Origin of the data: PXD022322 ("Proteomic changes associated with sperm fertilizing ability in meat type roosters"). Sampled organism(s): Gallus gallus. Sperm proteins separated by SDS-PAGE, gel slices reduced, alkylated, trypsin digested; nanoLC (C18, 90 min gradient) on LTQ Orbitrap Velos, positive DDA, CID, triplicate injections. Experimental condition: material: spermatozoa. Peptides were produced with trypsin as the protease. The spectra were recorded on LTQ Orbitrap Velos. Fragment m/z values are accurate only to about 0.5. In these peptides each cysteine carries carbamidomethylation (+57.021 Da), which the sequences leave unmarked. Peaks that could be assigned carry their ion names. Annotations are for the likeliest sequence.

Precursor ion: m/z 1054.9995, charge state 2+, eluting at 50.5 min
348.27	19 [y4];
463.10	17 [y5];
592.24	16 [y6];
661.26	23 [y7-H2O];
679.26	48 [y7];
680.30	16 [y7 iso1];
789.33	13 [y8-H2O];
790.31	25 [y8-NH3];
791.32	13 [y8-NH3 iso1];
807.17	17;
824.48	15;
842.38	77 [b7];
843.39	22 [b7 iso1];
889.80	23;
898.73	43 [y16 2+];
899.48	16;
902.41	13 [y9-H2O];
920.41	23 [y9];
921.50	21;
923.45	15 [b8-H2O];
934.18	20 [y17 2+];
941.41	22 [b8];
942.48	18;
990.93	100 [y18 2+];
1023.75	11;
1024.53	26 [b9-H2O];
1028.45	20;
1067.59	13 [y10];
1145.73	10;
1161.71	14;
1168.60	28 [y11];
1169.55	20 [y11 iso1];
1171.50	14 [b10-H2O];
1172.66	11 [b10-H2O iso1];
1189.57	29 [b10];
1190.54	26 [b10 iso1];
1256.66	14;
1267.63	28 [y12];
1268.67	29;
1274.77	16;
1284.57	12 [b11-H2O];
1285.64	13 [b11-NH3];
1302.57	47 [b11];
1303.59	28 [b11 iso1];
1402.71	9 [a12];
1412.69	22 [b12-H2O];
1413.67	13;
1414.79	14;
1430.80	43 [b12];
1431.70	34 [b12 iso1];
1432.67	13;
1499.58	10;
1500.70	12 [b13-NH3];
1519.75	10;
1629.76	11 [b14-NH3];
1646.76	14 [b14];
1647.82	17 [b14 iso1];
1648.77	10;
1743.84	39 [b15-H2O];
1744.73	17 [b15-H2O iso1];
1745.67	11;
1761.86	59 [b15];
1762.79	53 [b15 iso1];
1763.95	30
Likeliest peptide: ELAPRCN[+0.9840]VTFLQSEDGSGK
ID confidence: 98%
Mods: deamidation on N7
Chemical formula: C88H141N25O33S
Theoretical neutral mass: 2107.9844 Da
Precursor mass error: +0.0 ppm
Explained intensity: 77%
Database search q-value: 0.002
From protein: hexokinase (HK3, A0A8V0Y5M6)
Protein positions: 1015-1033
Protein's organism: Gallus gallus